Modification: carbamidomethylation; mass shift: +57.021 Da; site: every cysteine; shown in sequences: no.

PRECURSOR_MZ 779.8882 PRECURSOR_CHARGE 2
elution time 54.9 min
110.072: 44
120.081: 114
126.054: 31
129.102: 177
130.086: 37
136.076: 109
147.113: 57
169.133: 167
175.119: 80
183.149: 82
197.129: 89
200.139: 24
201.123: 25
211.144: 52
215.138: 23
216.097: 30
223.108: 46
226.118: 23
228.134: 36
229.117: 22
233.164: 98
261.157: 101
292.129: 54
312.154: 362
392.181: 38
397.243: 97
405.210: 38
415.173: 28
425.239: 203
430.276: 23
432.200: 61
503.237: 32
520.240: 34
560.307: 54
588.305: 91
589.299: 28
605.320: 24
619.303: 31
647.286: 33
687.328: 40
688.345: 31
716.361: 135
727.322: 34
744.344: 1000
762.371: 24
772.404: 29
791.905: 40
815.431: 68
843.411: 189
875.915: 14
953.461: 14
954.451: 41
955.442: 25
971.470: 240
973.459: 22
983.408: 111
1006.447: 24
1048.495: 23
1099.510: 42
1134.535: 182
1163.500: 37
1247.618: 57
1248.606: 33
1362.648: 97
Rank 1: PVDLYQVPGSAPCR, 99%
Calculated monoisotopic mass: 1557.7610 Da
Intensity explained: 72%
Bonds covered: 10 of 13
Protein match: Uncharacterized protein (100114423, A0A7M6UDL5)
Location: 2-15
Organism: Nasonia vitripennis
Observed mass: 1557.762 Da
Peak assignments:
* 136.076 = imm. Y
* 169.133 = a2+
* 175.119 = y1+
* 197.129 = b2+
* 200.139 = int. QV-CO
* 201.123 = int. DL-CO
* 216.097 = int. GSA
* 228.134 = int. QV
* 229.117 = int. DL
* 292.129 = int. YQ
* 312.154 = b3+
* 392.181 = int. DLY
* 397.243 = a4+
* 405.210 = int. LYQ
* 415.173 = y3-NH3+
* 425.239 = b4+
* 432.200 = y3+
* 503.237 = y4+
* 520.240 = int. DLYQ
* 560.307 = a5+
* 588.305 = b5+
* 647.286 = y6+
* 716.361 = b6+
* 727.322 = y7-NH3+
* 744.344 = y7+
* 815.431 = b7+
* 843.411 = y8+
* 953.461 = y9-H2O+
* 954.451 = y9-NH3+
* 971.470 = y9+
* 1134.535 = y10+
* 1247.618 = y11+
* 1362.648 = y12+

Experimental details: The biological material was derived from Nasonia vitripennis. Enzymatic digestion was performed using trypsin. The mass spectrometer used for acquisition was Q Exactive HF.